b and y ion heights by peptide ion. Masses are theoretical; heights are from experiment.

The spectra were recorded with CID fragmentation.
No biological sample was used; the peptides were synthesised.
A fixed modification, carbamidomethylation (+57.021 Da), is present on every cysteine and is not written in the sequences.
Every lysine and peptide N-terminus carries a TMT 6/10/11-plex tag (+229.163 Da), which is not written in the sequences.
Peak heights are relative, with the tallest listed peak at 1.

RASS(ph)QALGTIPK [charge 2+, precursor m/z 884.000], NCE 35
376.276|0.21 (y1)
386.271|0.09 (b1)
429.287|0.03 (y6^2+)
455.721|0.04 (b6^2+)
457.308|0.04 (b2)
473.328|1.00 (y2)
512.263|0.01 (b7^2+)
540.774|0.03 (b8^2+)
544.340|0.08 (b3)
586.413|0.21 (y3)
591.297|0.02 (b9^2+)
612.334|0.06 (y9^2+)
647.840|0.03 (b10^2+)
655.850|0.06 (y10^2+)
687.460|0.07 (y4)
691.368|0.03 (y11^2+)
696.366|0.09 (b11^2+)
711.339|0.11 (b4)
744.482|0.28 (y5)
839.397|0.26 (b5)
857.566|0.19 (y6)
910.435|0.08 (b6)
928.603|0.12 (y7)
1023.519|0.19 (b7)
1056.661|0.14 (y8)
1080.540|0.06 (b8)
1181.588|0.03 (b9)
1223.660|0.04 (y9)
1294.672|0.23 (b10)
1310.692|0.02 (y10)
1381.729|0.05 (y11)
1391.724|0.05 (b11)

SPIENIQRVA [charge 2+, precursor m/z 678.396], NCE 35
293.687|0.01 (y5^2+)
317.202|0.32 (b1)
345.224|0.04 (y3)
414.255|0.01 (b2)
473.283|0.05 (y4)
520.298|0.04 (y9^2+)
527.339|0.11 (b3)
584.338|1.00 (b8^2+)
586.367|0.05 (y5)
633.872|0.49 (b9^2+)
656.382|0.32 (b4)
700.410|0.30 (y6)
770.425|0.18 (b5)
829.453|0.08 (y7)
883.509|0.20 (b6)
942.537|0.03 (y8)
1011.567|0.09 (b7)
1039.589|0.68 (y9)

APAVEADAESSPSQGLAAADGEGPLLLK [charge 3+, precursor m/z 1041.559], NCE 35
301.207|0.02 (b1)
376.276|0.18 (y1)
398.260|0.02 (b2)
469.297|0.04 (b3)
489.360|0.26 (y2)
499.826|0.02 (y7^2+)
568.366|0.05 (b4)
585.850|0.05 (y9^2+)
602.444|0.12 (y3)
621.369|0.05 (y10^2+)
656.887|0.05 (y11^2+)
692.406|0.05 (y12^2+)
697.408|0.07 (b5)
748.948|0.05 (y13^2+)
768.445|0.07 (b6)
777.459|0.06 (y14^2+)
812.581|0.31 (y5)
841.488|0.03 (y15^2+)
869.602|0.45 (y6)
883.472|0.11 (b7)
885.004|0.02 (y16^2+)
933.530|0.20 (y17^2+)
954.509|0.13 (b8)
977.046|1.00 (y18^2+)
998.645|0.24 (y7)
1020.562|0.90 (y19^2+)
1055.666|0.11 (y8)
1083.552|0.20 (b9)
1085.084|0.04 (y20^2+)
1120.602|0.06 (y21^2+)
1170.693|0.26 (y9)
1178.116|0.03 (y22^2+)
1213.634|0.03 (y23^2+)
1241.730|0.16 (y10)
1257.616|0.34 (b11)
1278.156|0.04 (y24^2+)
1312.767|0.12 (y11)
1327.690|0.03 (y25^2+)
1363.208|0.01 (y26^2+)
1383.804|0.09 (y12)
1411.735|0.06 (y27^2+)
1441.701|0.05 (b13)
1496.889|0.02 (y13)
1553.910|0.04 (y14)
1569.759|0.07 (b14)
1626.781|0.01 (b15)
1739.865|0.04 (b16)
1810.902|0.02 (b17)
1866.053|0.03 (y17)
1881.939|0.04 (b18)

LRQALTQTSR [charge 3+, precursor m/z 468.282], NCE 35
175.119|0.21 (y1)
246.132|0.04 (y4^2+)
250.181|0.31 (b2^2+)
262.151|0.07 (y2)
296.656|0.05 (y5^2+)
314.211|0.17 (b3^2+)
343.254|0.12 (b1)
349.729|0.08 (b4^2+)
353.198|0.02 (y6^2+)
363.199|0.21 (y3)
388.717|0.05 (y7^2+)
406.271|0.20 (b5^2+)
452.746|0.20 (y8^2+)
456.795|0.51 (b6^2+)
491.257|0.29 (y4)
499.355|0.21 (b2)
520.824|0.56 (b7^2+)
530.797|0.10 (y9^2+)
571.348|0.69 (b8^2+)
592.305|1.00 (y5)
614.864|0.51 (b9^2+)
627.414|0.05 (b3)
698.451|0.04 (b4)
705.389|0.20 (y6)
776.426|0.17 (y7)
811.535|0.02 (b5)
904.485|0.11 (y8)

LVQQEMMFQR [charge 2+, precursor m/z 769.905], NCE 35
303.178|0.05 (y2)
343.254|0.67 (b1)
442.323|0.55 (b2)
450.246|0.09 (y3)
485.218|0.04 (y7^2+)
570.381|0.36 (b3)
581.286|0.18 (y4)
598.781|0.07 (y9^2+)
698.440|0.27 (b4)
712.327|0.67 (y5)
827.482|0.77 (b5)
841.370|0.15 (y6)
958.523|0.51 (b6)
969.428|0.36 (y7)
1089.563|0.43 (b7)
1097.487|0.62 (y8)
1196.555|1.00 (y9)
1236.632|0.26 (b8)
1364.690|0.31 (b9)